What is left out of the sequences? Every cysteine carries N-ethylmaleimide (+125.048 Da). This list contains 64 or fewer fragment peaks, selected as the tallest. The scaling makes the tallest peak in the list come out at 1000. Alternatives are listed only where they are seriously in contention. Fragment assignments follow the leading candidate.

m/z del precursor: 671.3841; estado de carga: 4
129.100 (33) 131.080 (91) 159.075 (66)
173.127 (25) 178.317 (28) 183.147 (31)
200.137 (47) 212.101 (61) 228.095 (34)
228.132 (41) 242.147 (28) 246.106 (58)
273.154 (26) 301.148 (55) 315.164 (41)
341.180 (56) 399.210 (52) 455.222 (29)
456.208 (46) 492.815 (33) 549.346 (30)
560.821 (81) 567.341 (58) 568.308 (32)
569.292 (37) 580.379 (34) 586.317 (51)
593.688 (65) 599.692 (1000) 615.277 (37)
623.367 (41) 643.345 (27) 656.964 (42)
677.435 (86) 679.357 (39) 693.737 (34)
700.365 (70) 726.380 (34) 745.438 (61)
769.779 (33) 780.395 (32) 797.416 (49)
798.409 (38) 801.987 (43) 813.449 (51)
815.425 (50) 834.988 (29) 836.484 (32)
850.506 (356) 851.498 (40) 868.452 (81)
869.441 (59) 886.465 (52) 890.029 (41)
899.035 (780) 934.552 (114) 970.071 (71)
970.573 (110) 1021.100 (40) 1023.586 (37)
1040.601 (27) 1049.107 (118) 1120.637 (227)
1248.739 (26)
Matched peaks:
y(6)	700.365
y(7) +I	813.449
y(9) +PI	1023.586
y(10) +P	1120.637
y(10)^2	560.821
y(11) +K	1248.739
y(13)^2 +LQ	745.438
y(14)^2 +I	801.987
y(15)^2 +P	850.506
y(15)^3	567.341
y(16)^2 +P	899.035
y(16)^3	599.692
y(17)^2 +A	934.552
y(17)^3	623.367
y(18)^2 +A	970.071
y(20)^2 +GT	1049.107
b(2) +SA	159.075
b(3) +S	246.106
b(6) +LNL	586.317
b(7) +G	643.345
b(9) +TA	815.425
b(10) +A	886.465
y(1)-H2O	129.100
y(16)-H2O^2	890.029
y(20)-NH3^2	1040.601
b(3)-H2O	228.095
b(4)-H2O	341.180
b(5)-H2O	455.222
b(5)-NH3	456.208
b(6)-H2O	568.308
b(6)-NH3	569.292
b(8)-H2O	726.380
b(9)-H2O	797.416
b(9)-NH3	798.409
b(10)-H2O	868.452
b(10)-NH3	869.441
a(2)	131.080
internal-LN-CO	200.137
internal-LN	228.132
internal-LQ	242.147
internal-GTAA	301.148
internal-SLN	315.164
internal-PILQK	580.379
internal-PPILQK	677.435
y(18)^2 isotope	970.573
Candidate: SASLNLGTAAPPILQKPPIISELSHK [firm, 99%]
Mods: none | Chemical formula: C121H204N32O36 | Calculated mass: 2681.5116 Da | Error: -1.6 ppm | Share of listed intensity explained: 87% | Backbone bonds with an ion: 15 of 25 | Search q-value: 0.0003 | Observed mass: 2681.507 Da | Order not fixed by the main ion series: S1-A2, L4-L6, L14-Q15, P18-I19, S21-K26

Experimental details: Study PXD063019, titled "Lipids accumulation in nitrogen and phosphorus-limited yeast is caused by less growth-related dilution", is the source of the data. The study covers Yarrowia lipolytica and Rhodotorula toruloides. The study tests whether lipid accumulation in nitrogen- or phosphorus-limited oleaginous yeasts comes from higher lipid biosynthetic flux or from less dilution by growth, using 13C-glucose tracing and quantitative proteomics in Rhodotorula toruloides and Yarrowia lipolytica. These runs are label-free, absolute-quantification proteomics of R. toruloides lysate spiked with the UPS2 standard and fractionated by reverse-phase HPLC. Experimental condition: strain: IFO0880; material: cells; method: label-free data-dependent acquisition, Orbitrap Fusion Lumos. The digesting enzyme was trypsin. Ion dissociation was performed by HCD.